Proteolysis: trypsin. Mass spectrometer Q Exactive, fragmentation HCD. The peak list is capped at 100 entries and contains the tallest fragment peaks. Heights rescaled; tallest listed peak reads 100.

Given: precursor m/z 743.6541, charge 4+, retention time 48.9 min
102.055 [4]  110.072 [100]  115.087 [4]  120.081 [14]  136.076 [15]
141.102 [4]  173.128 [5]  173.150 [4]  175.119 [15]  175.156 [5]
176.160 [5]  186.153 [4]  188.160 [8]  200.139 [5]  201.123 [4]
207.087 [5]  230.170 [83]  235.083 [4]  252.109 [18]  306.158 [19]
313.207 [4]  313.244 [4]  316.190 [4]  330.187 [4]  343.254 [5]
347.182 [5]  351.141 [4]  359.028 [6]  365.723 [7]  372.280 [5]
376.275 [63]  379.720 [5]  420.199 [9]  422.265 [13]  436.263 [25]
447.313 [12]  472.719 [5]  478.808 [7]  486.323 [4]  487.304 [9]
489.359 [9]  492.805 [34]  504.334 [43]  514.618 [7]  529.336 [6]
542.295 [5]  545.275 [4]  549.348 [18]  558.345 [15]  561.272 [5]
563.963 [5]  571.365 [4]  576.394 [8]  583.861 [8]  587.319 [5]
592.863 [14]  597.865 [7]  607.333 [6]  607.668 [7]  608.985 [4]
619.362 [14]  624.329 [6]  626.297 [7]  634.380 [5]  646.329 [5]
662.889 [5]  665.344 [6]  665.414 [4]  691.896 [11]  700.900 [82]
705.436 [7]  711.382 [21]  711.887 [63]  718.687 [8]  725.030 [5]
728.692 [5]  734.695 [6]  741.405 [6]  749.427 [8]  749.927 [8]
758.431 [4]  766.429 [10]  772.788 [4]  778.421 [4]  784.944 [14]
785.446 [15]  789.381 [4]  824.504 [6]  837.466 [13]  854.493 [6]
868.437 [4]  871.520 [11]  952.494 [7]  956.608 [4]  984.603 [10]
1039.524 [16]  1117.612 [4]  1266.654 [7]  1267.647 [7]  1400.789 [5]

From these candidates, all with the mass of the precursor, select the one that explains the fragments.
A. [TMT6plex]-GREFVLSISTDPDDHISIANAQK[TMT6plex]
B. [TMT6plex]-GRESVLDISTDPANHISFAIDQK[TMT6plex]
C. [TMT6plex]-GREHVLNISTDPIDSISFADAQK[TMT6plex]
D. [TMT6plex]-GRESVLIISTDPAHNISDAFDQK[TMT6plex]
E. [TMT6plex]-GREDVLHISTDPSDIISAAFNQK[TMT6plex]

Answer: D
Count the b and y ions that match: 3 for A, 9 for B, 2 for C, 22 for D and 3 for E.

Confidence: 99%
What each peak is: imm E at 102.055, imm H at 110.072, imm F at 120.081, internal-IS-CO at 173.128, internal-IS at 201.123, cleaved tag at 230.170, internal-HN at 252.109, internal-PAH at 306.158, b4²⁺ at 330.187, y1 at 376.275, b5²⁺ at 379.720, internal-PAHN at 420.199, b6²⁺ at 436.263, y2-H2O at 486.323, y2-NH3 at 487.304, b7²⁺ at 492.805, y2 at 504.334, b8²⁺ at 549.348, b9-H2O²⁺ at 583.861, b9²⁺ at 592.863, b15³⁺ at 607.333, b15³⁺ isotope at 607.668, y3 at 619.362, b10-H2O²⁺ at 634.380, b11-H2O²⁺ at 691.896, b11²⁺ at 700.900, b5-NH3 at 741.405, b12²⁺ at 749.427, b12²⁺ isotope at 749.927, b5 at 758.431, y4 at 766.429, b13²⁺ at 784.944, b13²⁺ isotope at 785.446, y5 at 837.466, b6-NH3 at 854.493, b6 at 871.520, y6 at 952.494, a7 at 956.608, b7 at 984.603, y7 at 1039.524, y9 at 1266.654, y9 isotope at 1267.647, b11 at 1400.789